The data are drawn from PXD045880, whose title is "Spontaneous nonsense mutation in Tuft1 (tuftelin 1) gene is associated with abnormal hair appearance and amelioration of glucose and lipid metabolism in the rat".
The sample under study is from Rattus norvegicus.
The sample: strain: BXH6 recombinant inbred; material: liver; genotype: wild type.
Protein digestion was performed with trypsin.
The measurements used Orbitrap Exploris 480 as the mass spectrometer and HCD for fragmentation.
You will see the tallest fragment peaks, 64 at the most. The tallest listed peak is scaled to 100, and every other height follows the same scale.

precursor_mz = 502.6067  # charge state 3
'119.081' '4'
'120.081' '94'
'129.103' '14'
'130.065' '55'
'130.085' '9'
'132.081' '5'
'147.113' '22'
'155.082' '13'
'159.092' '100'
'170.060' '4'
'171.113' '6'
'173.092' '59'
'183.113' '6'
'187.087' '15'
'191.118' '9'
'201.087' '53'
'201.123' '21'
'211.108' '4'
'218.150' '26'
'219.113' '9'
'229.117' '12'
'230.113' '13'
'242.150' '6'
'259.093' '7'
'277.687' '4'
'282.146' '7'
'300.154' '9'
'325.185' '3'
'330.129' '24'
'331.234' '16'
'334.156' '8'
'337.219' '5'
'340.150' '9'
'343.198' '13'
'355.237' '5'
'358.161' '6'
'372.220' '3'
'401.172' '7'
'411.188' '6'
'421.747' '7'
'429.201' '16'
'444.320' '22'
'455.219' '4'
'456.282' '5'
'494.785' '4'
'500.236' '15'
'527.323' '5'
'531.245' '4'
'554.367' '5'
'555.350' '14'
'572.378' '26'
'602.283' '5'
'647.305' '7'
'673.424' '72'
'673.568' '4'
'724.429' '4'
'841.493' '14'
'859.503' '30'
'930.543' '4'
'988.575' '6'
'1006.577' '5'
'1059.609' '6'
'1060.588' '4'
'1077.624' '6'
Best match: AEEVAFWTQLLAK
Match confidence: 0.99
Other possibilities: none found
Elemental formula: C71H108N16O20; Calculated monoisotopic mass: 1504.7926 Da; Neutral mass: 1504.798 Da
Peak annotations:
'119.081' '4' ?
'120.081' '94' Imm-F
'129.103' '14' y1-H2O
'130.065' '55' ?
'130.085' '9' y1-NH3
'132.081' '5' ?
'147.113' '22' y1
'155.082' '13' ?
'159.092' '100' Imm-W
'170.060' '4' ?
'171.113' '6' internal VA
'173.092' '59' a2
'183.113' '6' ?
'187.087' '15' ?
'191.118' '9' internal AF-CO
'201.087' '53' b2
'201.123' '21' y2-NH3
'211.108' '4' internal EV-H2O
'218.150' '26' y2
'219.113' '9' internal AF
'229.117' '12' internal EV
'230.113' '13' internal TQ
'242.150' '6' internal QL
'259.093' '7' internal EE
'277.687' '4' ?
'282.146' '7' internal EVA-H2O
'300.154' '9' internal EVA
'325.185' '3' internal TQL-H2O
'330.129' '24' b3
'331.234' '16' y3
'334.156' '8' internal FW
'337.219' '5' y6 2+
'340.150' '9' internal EEV-H2O
'343.198' '13' internal TQL
'355.237' '5' internal QLL
'358.161' '6' internal EEV
'372.220' '3' ?
'401.172' '7' ?
'411.188' '6' b4-H2O
'421.747' '7' y7-NH3 2+
'429.201' '16' b4
'444.320' '22' y4
'455.219' '4' ?
'456.282' '5' internal TQLL
'494.785' '4' y8-H2O 2+
'500.236' '15' b5
'527.323' '5' ?
'531.245' '4' ?
'554.367' '5' ?
'555.350' '14' y5-NH3
'572.378' '26' y5
'602.283' '5' ?
'647.305' '7' b6
'673.424' '72' y6
'673.568' '4' ?
'724.429' '4' ?
'841.493' '14' y7-H2O
'859.503' '30' y7
'930.543' '4' ?
'988.575' '6' y8-H2O
'1006.577' '5' y8
'1059.609' '6' y9-H2O
'1060.588' '4' y9-NH3
'1077.624' '6' y9